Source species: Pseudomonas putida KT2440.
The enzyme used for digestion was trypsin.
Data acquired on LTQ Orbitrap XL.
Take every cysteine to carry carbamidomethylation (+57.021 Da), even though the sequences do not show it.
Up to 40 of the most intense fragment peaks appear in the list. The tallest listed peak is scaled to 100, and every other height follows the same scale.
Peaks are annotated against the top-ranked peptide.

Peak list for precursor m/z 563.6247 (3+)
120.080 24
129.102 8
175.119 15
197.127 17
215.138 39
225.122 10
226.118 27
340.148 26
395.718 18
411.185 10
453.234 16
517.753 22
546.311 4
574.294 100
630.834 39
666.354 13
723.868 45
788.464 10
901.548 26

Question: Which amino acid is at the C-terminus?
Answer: Arginine (R).

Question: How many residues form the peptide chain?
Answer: Number of residues: 14.

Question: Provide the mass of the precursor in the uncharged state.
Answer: 1687.852 Da [(m/z − 1.00728) × 3].

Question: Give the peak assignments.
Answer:
175.119,y1
215.138,a2
225.122,b2-H2O
226.118,int PQ
340.148,b3-H2O
395.718,y6++
411.185,b4-H2O
453.234,y7++
517.753,y8++
574.294,y9++
630.834,y10++
666.354,y11++
723.868,y12++

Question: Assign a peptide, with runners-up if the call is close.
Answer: ELDAILEDRPQYAR
Confidence: very high, 99%

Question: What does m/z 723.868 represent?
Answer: The annotation at m/z 723.868 is y12++, which stands for the last 12 residues (DAILEDRPQYAR), charge 2+.

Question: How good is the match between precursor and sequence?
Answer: Theoretical m/z 563.6249; mass error -0.4 ppm.

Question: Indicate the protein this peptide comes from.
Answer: Peptidase (ydcP, Q88H64), residues 261 to 274.

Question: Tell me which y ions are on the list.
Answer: y1, y6, y7, y8, y9, y10, y11 and y12.